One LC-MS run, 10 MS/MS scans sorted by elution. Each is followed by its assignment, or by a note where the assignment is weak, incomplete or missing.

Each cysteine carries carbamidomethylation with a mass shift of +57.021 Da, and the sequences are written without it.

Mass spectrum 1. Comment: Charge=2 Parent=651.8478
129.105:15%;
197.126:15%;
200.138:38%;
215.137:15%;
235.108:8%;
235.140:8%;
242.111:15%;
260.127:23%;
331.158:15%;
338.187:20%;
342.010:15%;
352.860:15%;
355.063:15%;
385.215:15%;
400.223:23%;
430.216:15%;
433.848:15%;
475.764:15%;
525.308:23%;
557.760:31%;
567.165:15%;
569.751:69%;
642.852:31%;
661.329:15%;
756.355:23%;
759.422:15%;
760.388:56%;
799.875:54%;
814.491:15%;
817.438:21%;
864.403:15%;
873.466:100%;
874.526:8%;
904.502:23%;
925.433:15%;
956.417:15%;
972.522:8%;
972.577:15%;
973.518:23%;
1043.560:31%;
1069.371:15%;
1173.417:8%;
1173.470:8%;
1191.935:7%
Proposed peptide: STAAVLVDGDVQK, fairly confident, 90%
Bond coverage: 4 of 12
Neutral mass: 1301.681 Da
Ions assigned: 242.111 = b3-H2O; 260.127 = b3; 331.158 = b4; 525.308 = b6-H2O; 642.852 = p-H2O 2+; 760.388 = y7; 873.466 = y8; 972.522 = y9; 1043.560 = y10

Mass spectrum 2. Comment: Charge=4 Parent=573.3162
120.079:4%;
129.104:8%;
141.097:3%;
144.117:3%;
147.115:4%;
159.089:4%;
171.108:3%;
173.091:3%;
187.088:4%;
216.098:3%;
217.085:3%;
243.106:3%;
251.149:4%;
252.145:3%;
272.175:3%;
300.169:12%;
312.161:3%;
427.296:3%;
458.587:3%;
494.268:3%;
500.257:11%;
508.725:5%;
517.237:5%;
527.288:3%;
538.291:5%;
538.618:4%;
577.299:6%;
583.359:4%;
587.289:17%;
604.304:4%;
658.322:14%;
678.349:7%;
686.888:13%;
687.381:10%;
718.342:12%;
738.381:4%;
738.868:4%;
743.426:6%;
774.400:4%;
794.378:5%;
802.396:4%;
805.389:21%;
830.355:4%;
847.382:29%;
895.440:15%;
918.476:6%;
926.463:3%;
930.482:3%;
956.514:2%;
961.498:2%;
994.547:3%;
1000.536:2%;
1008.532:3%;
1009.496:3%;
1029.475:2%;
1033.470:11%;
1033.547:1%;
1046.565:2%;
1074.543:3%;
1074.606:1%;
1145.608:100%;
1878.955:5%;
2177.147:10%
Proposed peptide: LGLKPNQQDKLHIFASTSHR, fairly confident, 90%
Bond coverage: 7 of 19
Neutral mass: 2289.236 Da
Ions assigned: 120.079 = imm F; 494.268 = internal-DKLH; 500.257 = y4; 587.289 = y5; 658.322 = y6; 686.888 = b12 2+; 743.426 = b13 2+; 805.389 = y7; 918.476 = y8; 1878.955 = y16; 2177.147 = y19

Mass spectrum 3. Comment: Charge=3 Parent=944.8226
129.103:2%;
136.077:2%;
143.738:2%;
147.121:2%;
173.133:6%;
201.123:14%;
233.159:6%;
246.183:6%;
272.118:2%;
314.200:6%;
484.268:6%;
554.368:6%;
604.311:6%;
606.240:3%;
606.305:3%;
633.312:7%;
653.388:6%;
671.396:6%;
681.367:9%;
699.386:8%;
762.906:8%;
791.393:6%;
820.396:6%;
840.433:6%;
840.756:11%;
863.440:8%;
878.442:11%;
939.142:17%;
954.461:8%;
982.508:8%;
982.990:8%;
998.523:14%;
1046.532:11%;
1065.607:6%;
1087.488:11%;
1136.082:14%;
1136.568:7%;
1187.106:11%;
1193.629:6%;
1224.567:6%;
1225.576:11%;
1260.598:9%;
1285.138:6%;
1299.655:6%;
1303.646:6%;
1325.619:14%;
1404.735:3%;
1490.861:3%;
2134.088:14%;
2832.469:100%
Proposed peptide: TVIFTHGLEPTIVVTHDHTTGENSVK, fairly confident, 90%
Bond coverage: 11 of 25
Neutral mass: 2831.446 Da
Ions assigned: 129.103 = y1-H2O; 173.133 = a2; 201.123 = b2; 246.183 = y2; 633.312 = y6; 681.367 = b6-H2O; 699.386 = b6; 939.142 = p-NH3 3+; 954.461 = y9-H2O; 982.508 = y18 2+; 998.523 = b9; 1087.488 = y10; 1136.082 = y21 2+; 1193.629 = b22 2+; 1224.567 = y11; 1285.138 = b24-H2O 2+; 1325.619 = y12; 2134.088 = y20; 2832.469 = p

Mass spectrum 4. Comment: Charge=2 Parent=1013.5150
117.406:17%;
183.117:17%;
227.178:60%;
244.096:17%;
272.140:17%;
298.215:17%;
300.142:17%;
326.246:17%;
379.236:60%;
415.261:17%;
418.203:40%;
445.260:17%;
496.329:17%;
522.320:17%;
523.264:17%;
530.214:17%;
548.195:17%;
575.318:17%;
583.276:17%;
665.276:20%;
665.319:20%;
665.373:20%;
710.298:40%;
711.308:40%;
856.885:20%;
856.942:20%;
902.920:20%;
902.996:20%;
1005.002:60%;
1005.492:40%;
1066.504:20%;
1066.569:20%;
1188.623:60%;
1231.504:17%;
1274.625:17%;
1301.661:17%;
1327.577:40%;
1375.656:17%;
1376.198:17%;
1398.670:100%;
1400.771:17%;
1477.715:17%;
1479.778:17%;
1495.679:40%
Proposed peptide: LISTVNANFIDKYEENR, confident, 99%
Bond coverage: 8 of 16
Neutral mass: 2025.015 Da
Ions assigned: 227.178 = b2; 272.140 = y2-NH3; 415.261 = b4; 418.203 = y3; 530.214 = y4-NH3; 710.298 = y5; 1005.002 = p-NH3 2+; 1066.504 = y8; 1188.623 = b11; 1398.670 = y11; 1479.778 = b13; 1495.679 = y12-NH3

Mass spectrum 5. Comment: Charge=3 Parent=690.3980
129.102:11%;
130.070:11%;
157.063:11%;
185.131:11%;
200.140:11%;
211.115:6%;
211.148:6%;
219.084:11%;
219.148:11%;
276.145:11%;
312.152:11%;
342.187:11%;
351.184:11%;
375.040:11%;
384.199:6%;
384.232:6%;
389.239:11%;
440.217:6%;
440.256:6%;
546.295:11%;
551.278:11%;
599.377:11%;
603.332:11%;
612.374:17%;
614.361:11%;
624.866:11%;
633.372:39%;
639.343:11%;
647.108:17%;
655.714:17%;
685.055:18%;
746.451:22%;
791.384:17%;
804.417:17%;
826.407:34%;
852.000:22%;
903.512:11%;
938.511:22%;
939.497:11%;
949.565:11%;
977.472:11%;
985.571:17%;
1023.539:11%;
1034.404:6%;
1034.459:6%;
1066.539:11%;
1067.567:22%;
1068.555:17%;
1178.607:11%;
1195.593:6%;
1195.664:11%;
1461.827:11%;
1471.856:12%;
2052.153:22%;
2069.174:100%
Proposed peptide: NGPVLKPDVFQKFPLIEK, fairly confident, 90%
Bond coverage: 6 of 17
Neutral mass: 2068.172 Da
Ions assigned: 129.102 = y1-H2O; 130.070 = y2-NH3 2+; 389.239 = y3; 599.377 = y5; 624.866 = y10 2+; 746.451 = y6; 804.417 = b8-NH3; 949.565 = y16 2+; 985.571 = y8-NH3; 1178.607 = b11-NH3; 1195.664 = b11; 2069.174 = p

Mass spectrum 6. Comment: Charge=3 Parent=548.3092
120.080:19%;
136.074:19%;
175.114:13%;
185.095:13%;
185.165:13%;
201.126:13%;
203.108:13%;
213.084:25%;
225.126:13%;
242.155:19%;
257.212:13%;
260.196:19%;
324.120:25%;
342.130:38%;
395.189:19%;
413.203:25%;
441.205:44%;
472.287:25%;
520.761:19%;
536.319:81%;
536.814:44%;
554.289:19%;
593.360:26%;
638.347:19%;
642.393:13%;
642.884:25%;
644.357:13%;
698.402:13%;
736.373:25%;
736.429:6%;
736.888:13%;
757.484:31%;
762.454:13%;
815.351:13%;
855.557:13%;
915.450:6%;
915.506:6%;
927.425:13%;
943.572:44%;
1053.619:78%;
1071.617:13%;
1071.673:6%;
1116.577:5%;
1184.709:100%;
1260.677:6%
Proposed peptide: ETEVIQSVINNLKR, fairly confident, 90%
Bond coverage: 4 of 13
Neutral mass: 1641.906 Da
Ions assigned: 213.084 = b2-H2O; 342.130 = b3-H2O; 441.205 = b4-H2O; 472.287 = y8 2+; 536.319 = y9 2+; 554.289 = b5-H2O; 642.393 = y11 2+; 698.402 = y12-NH3 2+; 943.572 = y8; 1053.619 = y9-H2O; 1071.617 = y9; 1184.709 = y10

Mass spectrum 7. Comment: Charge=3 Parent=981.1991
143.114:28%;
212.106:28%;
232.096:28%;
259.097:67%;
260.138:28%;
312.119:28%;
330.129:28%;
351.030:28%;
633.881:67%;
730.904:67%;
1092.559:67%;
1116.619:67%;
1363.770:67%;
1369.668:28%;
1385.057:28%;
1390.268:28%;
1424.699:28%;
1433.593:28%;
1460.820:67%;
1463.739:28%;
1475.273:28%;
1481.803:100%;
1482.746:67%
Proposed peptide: NPASANRIDGIITGTPPPPIATTPLMPTK, tentative, 60%
Neutral mass: 2940.575 Da
Ions assigned: 212.106 = b2; 730.904 = y14 2+; 1092.559 = b11-NH3; 1363.770 = y13; 1460.820 = y14; 1463.739 = b15-H2O

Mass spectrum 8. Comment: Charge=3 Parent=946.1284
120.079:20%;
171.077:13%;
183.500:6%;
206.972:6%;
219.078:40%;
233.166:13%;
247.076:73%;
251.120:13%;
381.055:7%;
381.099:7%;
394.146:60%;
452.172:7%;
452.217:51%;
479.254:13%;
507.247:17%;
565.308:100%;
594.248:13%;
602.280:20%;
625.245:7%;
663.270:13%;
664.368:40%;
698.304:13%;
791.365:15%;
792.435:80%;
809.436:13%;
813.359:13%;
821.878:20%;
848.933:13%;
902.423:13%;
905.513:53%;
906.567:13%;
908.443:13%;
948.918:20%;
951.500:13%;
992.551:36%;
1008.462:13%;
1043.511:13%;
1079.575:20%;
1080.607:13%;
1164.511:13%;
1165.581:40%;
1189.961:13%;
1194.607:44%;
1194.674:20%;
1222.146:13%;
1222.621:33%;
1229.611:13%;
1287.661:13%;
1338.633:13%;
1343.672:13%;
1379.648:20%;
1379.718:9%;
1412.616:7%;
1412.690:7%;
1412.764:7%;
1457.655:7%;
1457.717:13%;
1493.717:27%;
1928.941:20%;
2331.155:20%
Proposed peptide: DMFLSSQVHQGINNADSSIQVLYNR, confident, 99%
Bond coverage: 15 of 24
Neutral mass: 2835.363 Da
Ions assigned: 120.079 = imm F; 219.078 = a2; 247.076 = b2; 394.146 = b3; 452.217 = y3; 565.308 = y4; 594.248 = b5; 663.270 = b6-H2O; 664.368 = y5; 792.435 = y6; 813.359 = b15-NH3 2+; 821.878 = b15 2+; 905.513 = y7; 992.551 = y8; 1079.575 = y9; 1165.581 = y21 2+; 1194.607 = y10; 1379.718 = y12; 1457.655 = b13; 1493.717 = y13; 1928.941 = y17

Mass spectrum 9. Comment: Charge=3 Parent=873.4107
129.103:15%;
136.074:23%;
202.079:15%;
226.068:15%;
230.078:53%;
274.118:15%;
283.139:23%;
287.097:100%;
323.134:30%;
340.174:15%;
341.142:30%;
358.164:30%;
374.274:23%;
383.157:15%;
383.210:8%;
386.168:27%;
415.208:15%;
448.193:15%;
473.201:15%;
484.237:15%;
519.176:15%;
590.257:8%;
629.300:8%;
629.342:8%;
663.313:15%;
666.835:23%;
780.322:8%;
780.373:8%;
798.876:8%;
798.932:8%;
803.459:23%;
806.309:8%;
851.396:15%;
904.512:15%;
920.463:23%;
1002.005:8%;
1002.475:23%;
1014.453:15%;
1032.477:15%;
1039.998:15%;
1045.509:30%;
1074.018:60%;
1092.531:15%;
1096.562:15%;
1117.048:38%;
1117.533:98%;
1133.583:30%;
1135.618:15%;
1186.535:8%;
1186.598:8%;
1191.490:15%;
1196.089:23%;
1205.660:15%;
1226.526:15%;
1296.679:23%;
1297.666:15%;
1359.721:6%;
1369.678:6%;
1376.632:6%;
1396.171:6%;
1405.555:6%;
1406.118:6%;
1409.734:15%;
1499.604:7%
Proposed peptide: DNGVSGSYAGDWLYSGWSLNDVKK, fairly confident, 90%
Bond coverage: 10 of 23
Neutral mass: 2617.210 Da
Ions assigned: 129.103 = y1-H2O; 136.074 = imm Y; 202.079 = a2; 230.078 = b2; 287.097 = b3; 374.274 = y3; 386.168 = b4; 473.201 = b5; 780.322 = b8; 803.459 = y7; 1117.048 = y20 2+; 1133.583 = y10; 1191.490 = b12-H2O; 1296.679 = y11; 1409.734 = y12

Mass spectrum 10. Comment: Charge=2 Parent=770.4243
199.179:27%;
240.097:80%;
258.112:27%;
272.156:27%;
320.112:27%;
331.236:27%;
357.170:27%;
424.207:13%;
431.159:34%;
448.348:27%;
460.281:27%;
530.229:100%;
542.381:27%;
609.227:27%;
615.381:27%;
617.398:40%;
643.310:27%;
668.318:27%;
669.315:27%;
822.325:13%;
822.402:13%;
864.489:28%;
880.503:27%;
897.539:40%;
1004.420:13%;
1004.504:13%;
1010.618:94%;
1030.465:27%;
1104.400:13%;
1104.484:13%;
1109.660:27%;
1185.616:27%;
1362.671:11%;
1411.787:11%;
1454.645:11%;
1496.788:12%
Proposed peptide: (ac)-MEQVLQPIVEAIK, fairly confident, 90%
Bond coverage: 5 of 12
Neutral mass: 1538.834 Da
Ions assigned: 331.236 = y3; 431.159 = b3; 460.281 = y4; 530.229 = b4; 643.310 = b5; 880.503 = y8-NH3; 897.539 = y8; 1010.618 = y9

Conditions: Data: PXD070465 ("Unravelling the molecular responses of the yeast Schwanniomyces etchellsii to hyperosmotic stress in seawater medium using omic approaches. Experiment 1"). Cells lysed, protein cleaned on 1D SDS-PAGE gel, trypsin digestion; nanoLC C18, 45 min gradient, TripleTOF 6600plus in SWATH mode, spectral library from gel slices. Conditions of this sample: organism: Schwanniomyces etchellsii; strain: CECT 11406; material: yeast cells. Proteolytic enzyme: trypsin. Data were collected on TripleTOF 6600+.